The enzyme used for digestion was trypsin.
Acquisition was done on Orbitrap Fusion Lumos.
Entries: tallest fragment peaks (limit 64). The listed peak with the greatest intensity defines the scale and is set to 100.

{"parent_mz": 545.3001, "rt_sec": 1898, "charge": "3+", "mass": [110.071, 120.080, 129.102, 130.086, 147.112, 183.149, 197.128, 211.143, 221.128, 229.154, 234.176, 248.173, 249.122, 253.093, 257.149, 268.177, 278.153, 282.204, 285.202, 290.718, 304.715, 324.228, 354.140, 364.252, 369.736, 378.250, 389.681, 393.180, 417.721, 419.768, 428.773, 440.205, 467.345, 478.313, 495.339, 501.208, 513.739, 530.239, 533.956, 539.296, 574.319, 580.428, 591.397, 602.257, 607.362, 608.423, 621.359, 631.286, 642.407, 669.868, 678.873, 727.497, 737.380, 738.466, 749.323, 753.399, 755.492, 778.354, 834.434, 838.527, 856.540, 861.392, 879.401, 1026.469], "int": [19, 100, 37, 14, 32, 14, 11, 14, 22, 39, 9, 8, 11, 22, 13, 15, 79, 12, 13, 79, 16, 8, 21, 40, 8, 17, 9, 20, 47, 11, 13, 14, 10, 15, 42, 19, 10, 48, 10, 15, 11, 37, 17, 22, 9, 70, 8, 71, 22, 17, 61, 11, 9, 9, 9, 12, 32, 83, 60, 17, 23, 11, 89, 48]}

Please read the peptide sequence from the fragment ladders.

Neutral precursor mass: 1632.878 Da, from m/z 545.3001 at charge 3+.

Here is the y series, read from the C-terminus and starting from water plus a proton (19.018):
y1 147.112: +128.094 = K
y2 278.153: +131.041 = M
y3 393.180: +115.027 = D
y4 530.239: +137.059 = H
y5 631.286: +101.047 = T
y6 778.354: +147.068 = F
y7 879.401: +101.047 = T
y8 1026.469: +147.068 = F
From the final y ion to the full peptide (MH+): 607.42 = a gap (residues unknown)

Reading from the N-terminal end, the b series starts at a proton (1.007):
b2 285.202: +284.195 = possibly K + R
b4 495.339: +210.137 = possibly L/I + P
b5 608.423: +113.084 = L/I
b6 755.492: +147.069 = F
b7 856.540: +101.048 = T

Result: [284.195 Da][210.137 Da]LFTFTHDMK, incomplete where a mass is shown. Any L could be I.

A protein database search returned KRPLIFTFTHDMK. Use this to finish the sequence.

KR weighs 284.196, for the gap of 284.195.
PL weighs 210.137, for the gap of 210.137.
The whole peptide comes to 1632.881 Da, against 1632.878 measured.

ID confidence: very high, 99%
Annotated peaks: 110.071 imm. H, 120.080 imm. F, 129.102 y1-H2O, 130.086 y1-NH3, 147.112 y1, 183.149 int PL-CO, 211.143 int PL, 221.128 int FT-CO, 248.173 b4++, 249.122 int FT, 253.093 int HD, 268.177 b2-NH3, 278.153 y2, 285.202 b2, 304.715 b5++, 324.228 int PLI, 354.140 int THD, 369.736 b6-NH3++, 378.250 b6++, 389.681 y6++, 393.180 y3, 419.768 b7-H2O++, 428.773 b7++, 440.205 y7++, 467.345 a4, 478.313 b4-NH3, 495.339 b4, 501.208 int FTHD, 513.739 y8++, 530.239 y4, 539.296 p-H2O+++, 580.428 a5, 591.397 b5-NH3, 608.423 b5, 621.359 b10++, 631.286 y5, 669.868 b11-H2O++, 678.873 b11++, 727.497 a6, 738.466 b6-NH3, 753.399 y12++, 755.492 b6, 778.354 y6, 838.527 b7-H2O, 856.540 b7, 861.392 y7-H2O, 879.401 y7, 1026.469 y8